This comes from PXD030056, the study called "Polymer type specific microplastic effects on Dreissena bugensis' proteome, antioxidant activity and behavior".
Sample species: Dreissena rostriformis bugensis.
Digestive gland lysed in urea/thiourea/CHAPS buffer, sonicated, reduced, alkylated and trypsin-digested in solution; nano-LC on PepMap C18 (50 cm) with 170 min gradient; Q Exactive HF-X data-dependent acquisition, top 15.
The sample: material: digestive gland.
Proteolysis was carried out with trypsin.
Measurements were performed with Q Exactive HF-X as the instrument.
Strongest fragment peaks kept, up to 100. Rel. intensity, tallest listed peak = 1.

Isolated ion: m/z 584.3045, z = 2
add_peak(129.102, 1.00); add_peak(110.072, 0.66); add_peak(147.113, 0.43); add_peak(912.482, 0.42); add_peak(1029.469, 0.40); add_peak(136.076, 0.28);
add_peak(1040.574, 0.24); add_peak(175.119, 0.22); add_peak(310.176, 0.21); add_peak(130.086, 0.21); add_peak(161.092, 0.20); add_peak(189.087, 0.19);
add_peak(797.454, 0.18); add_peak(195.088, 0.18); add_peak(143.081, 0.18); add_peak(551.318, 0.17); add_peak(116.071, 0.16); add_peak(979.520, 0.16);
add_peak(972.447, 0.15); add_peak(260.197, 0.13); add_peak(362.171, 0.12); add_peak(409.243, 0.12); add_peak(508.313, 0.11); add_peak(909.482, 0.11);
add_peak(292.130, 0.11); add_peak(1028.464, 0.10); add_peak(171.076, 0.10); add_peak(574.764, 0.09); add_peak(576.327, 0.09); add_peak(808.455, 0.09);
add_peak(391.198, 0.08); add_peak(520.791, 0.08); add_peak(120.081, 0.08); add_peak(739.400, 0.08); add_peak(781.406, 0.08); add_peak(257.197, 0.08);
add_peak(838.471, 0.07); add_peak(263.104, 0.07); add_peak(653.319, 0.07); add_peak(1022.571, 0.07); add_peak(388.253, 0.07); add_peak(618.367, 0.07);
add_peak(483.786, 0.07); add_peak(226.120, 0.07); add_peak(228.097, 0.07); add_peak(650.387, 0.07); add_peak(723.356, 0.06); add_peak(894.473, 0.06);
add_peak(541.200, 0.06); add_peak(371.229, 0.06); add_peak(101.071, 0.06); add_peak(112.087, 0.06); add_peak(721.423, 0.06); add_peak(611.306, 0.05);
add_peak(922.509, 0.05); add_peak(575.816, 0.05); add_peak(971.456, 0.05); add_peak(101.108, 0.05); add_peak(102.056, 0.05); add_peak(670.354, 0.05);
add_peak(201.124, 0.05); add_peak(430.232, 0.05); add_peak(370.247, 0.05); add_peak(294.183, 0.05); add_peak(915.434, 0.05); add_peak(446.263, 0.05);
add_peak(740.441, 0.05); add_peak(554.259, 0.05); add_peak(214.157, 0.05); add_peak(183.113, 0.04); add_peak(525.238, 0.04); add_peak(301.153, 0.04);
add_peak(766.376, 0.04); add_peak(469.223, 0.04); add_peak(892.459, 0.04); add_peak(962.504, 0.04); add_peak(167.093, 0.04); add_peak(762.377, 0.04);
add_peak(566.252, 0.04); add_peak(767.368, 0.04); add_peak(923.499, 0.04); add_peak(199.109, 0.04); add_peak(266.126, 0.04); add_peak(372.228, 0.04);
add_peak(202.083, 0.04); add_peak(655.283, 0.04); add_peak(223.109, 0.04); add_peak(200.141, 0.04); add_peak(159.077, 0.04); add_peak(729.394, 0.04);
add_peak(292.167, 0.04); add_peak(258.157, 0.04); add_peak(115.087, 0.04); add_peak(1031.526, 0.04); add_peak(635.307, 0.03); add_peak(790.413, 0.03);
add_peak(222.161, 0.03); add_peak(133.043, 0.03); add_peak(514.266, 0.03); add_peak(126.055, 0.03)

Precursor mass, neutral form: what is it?
Take the m/z, subtract 1.00728, multiply what remains by 2, and you get 1166.594 Da.

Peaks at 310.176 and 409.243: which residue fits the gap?
Difference 99.067, in line with valine (V) (residue mass 99.068).

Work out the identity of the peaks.
147.113 y_1; 310.176 y_2; 409.243 y_3; 508.313 y_4; 721.423 y_6; 808.455 y_7; 979.520 y_9; 189.087 b_2; 129.102 y_1-H2O; 130.086 y_1-NH3; 292.167 y_2-H2O; 171.076 b_2-H2O; 228.097 b_3-H2O; 161.092 a_2; 301.153 int. SNV; 101.108 imm(K); 136.076 imm(Y)

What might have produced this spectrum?
STGNSNVVVYK
Confidence: confident

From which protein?
Uncharacterized protein (DPMN_115467, A0A9D4QTS6, Dreissena polymorpha), residues 99 to 109; number of other genes with the same peptide: 1.